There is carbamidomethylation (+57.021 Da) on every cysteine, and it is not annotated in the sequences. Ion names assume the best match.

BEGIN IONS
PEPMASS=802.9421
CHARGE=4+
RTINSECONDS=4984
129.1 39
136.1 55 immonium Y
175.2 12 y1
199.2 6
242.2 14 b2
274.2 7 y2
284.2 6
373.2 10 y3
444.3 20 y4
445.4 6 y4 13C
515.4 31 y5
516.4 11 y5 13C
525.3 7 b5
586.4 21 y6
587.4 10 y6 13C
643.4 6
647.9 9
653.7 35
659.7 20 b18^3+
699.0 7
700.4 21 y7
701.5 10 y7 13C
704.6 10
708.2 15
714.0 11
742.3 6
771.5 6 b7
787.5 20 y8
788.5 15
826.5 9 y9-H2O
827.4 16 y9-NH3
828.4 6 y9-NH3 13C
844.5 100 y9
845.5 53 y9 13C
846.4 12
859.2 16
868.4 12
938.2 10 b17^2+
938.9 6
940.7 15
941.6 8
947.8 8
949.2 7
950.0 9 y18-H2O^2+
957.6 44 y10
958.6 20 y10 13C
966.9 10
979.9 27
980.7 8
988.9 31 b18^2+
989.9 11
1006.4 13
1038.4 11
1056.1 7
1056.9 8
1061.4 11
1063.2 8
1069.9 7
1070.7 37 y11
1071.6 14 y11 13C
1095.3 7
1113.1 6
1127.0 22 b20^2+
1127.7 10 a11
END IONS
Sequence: KLPADM[Oxidation]VIIASHRPDITTYLLGSNAAAVVR (prob. 0.99)
PTMs: oxidation on M6 | Formula: C142H238N40O42S | Mass error: -1.4 ppm | Intensity explained: 63% | Cleavages seen: 16 of 29 | Residues the ladder does not order: K1-L2, P3-D5, M6-V7, I8-T17

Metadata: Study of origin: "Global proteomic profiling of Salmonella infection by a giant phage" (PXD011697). Sample details: organism: Salmonella enterica serovar Typhimurium; material: cells; medium: M9CA medium with glucose. The digesting enzyme was trypsin. MS/MS acquired on Orbitrap Fusion Lumos. The fragment scans are low resolution (about ±0.5 m/z).